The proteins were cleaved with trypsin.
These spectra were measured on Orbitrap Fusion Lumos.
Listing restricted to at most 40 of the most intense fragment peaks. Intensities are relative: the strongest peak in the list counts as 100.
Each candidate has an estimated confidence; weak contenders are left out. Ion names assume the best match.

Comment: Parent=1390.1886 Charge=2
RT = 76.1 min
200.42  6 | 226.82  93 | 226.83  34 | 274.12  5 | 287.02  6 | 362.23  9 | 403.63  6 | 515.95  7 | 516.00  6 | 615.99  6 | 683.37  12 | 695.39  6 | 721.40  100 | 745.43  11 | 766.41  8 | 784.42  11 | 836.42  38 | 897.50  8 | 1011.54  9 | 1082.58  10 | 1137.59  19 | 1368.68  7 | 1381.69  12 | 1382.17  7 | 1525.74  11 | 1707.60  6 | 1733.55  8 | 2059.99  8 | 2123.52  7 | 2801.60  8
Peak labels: 721.40 y7 | 836.42 y8 +N(+0.98) | 1137.59 y11 +TTV | 1525.74 y15 | 362.23 b1 +(+304.21)-G | 683.37 b4 +SSF | 784.42 b5 +T | 897.50 b6 +L | 1011.54 b7 +N | 1082.58 b8 +A | 766.41 b5-H2O
Rank 1: (+304.21)-GSSFTLNAGDTATDTTVN(+0.98)GGLFTAR - probable, 90%
Modified residues: a TMTpro tag on the N-terminus and deamidation on N18; Calculated monoisotopic mass: 2778.3633 Da; Mass error: -0.2 ppm; Bond coverage: 10 of 24; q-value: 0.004